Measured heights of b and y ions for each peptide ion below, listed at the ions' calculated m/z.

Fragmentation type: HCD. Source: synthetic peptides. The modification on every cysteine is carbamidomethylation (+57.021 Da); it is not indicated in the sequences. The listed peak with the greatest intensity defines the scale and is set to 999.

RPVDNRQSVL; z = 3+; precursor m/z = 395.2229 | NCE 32
132.102/546 = y(1)
231.170/22 = y(2)
234.632/18 = b(4)(2+)
254.161/193 = b(2)
353.230/103 = b(3)
369.704/391 = b(6)(2+)
433.733/414 = b(7)(2+)
468.257/926 = b(4)
477.249/999 = b(8)(2+)
526.783/81 = b(9)(2+)
582.299/63 = b(5)
738.401/36 = b(6)
953.491/37 = b(8)

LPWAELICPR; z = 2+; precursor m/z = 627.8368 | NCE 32
175.119/120 = y(1)
211.144/219 = b(2)
272.172/109 = y(2)
397.223/101 = b(3)
432.202/193 = y(3)
468.261/69 = b(4)
522.768/32 = y(8)(2+)
545.286/272 = y(4)
571.295/694 = y(9)(2+)
597.303/110 = b(5)
658.370/302 = y(5)
710.387/44 = b(6)
787.413/489 = y(6)
858.450/999 = y(7)
1044.530/682 = y(8)
1141.582/93 = y(9)

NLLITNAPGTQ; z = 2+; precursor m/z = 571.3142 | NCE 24
147.076/999 = y(1)
228.134/211 = b(2)
248.124/136 = y(2)
341.218/405 = b(3)
402.198/716 = y(4)
454.302/159 = b(4)
473.235/187 = y(5)
555.350/61 = b(5)
587.278/53 = y(6)
688.326/134 = y(7)
740.430/206 = b(7)
801.410/48 = y(8)
914.494/48 = y(9)

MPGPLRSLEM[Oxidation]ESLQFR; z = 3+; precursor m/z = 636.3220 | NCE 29
175.119/92 = y(1)
229.101/74 = b(2)
286.122/30 = b(3)
322.187/24 = y(2)
426.742/30 = b(8)(2+)
450.246/75 = y(3)
563.330/98 = y(4)
564.781/24 = b(10)(2+)
629.302/37 = b(11)(2+)
650.362/108 = y(5)
706.354/41 = y(11)(2+)
739.392/33 = b(7)
762.896/35 = y(12)(2+)
779.405/164 = y(6)
811.422/254 = y(13)(2+)
839.933/942 = y(14)(2+)
888.459/999 = y(15)(2+)
926.440/50 = y(7)
981.519/32 = b(9)
1055.483/26 = y(8)

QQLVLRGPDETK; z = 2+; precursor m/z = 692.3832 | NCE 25
147.113/412 = y(1)
248.160/999 = y(2)
257.124/494 = b(2)
370.208/236 = b(3)
377.203/495 = y(3)
469.277/98 = b(4)
564.325/72 = y(10)(2+)
619.330/311 = b(11)(2+)
628.354/205 = y(11)(2+)
646.304/298 = y(6)
738.462/218 = b(6)
802.405/271 = y(7)
915.489/446 = y(8)
1007.563/552 = b(9)
1014.558/551 = y(9)
1127.642/688 = y(10)
1136.606/560 = b(10)
1237.654/222 = b(11)